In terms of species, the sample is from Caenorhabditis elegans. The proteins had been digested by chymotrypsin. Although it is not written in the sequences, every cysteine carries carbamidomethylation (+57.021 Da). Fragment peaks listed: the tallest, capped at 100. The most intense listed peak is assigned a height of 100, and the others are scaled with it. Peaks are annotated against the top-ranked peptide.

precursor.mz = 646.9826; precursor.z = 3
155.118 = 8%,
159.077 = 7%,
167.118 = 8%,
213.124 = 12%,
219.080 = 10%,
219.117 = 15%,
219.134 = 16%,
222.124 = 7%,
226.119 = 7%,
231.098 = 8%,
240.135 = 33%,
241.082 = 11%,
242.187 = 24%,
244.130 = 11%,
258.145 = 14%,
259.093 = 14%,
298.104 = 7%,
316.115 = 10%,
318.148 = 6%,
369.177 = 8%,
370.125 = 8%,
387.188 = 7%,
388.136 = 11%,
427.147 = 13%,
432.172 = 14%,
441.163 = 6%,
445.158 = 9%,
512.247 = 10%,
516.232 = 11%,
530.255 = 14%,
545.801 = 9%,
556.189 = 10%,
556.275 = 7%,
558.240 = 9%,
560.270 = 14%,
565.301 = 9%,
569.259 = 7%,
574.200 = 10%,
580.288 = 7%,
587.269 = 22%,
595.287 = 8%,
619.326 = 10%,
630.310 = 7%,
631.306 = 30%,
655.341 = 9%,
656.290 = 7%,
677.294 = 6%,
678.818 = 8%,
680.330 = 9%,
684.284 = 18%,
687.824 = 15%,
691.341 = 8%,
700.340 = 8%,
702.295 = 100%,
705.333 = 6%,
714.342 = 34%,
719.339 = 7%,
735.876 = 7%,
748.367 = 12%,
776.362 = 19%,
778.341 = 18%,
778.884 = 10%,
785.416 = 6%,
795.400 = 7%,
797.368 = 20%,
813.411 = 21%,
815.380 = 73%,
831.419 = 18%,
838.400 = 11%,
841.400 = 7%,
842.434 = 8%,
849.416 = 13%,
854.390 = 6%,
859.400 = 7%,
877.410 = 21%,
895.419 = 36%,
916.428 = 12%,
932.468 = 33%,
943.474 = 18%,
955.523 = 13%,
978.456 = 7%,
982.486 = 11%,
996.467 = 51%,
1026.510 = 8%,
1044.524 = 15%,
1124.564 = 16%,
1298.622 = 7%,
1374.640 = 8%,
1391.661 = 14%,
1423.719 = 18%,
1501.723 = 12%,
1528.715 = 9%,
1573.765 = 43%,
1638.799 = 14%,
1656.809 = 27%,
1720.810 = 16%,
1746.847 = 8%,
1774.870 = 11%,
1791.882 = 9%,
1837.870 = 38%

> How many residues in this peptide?
Its length is 18 residues.

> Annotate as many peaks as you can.
219.134,y2
565.301,y5
680.330,y6
838.400,y8
895.419,y9
996.467,y10
1124.564,y11
619.326,y12 2+
1423.719,y14
841.400,y16 2+
258.145,b2
387.188,b3
516.232,b4
587.269,b5
702.295,b6
815.380,b7
943.474,b8
1044.524,b9
630.310,b12 2+
1374.640,b13
687.824,b13 2+
1573.765,b15
1720.810,b16
831.419,y9-CH4SO
877.410,y9-H2O
932.468,y10-CH4SO
978.456,y10-H2O
1746.847,y17-CH4SO
240.135,b2-H2O
369.177,b3-H2O
569.259,b5-H2O
684.284,b6-H2O
797.368,b7-H2O
1026.510,b9-H2O
678.818,b13-H2O 2+
778.884,b15-NH3 2+
1656.809,b16-CH4SO
159.077,int TG
219.080,int AM(ox)
231.098,int EE-CO
241.082,int EE-H2O
242.187,int LK
244.130,int DK
259.093,int EE
298.104,int EAD-H2O
316.115,int EAD
318.148,int AM(ox)V
370.125,int EEE-H2O
388.136,int EEE
445.158,int EEAD

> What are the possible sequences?
KEEEADLKTGSADKAM(ox)VT
Reliability: very high

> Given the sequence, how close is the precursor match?
Expected m/z 646.9823; deviation +0.4 ppm.

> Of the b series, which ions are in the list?
b2, b3, b4, b5, b6, b7, b8, b9, b12, b13, b15 and b16.